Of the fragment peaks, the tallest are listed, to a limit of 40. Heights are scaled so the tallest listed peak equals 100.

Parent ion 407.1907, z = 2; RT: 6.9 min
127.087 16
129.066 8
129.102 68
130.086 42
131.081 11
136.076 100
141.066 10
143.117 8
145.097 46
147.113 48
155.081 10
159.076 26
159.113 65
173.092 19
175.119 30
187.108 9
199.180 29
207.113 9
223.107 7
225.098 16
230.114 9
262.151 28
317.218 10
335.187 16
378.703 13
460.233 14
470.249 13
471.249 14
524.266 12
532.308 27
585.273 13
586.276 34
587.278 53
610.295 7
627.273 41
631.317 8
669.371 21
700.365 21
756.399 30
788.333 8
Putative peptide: unassigned
Measured neutral mass: 812.367 Da

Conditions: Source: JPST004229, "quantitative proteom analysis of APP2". Source organism: Arabidopsis thaliana. Digestion protease: trypsin. The fragmentation method was HCD, and the measurements were made on Orbitrap Exploris 480.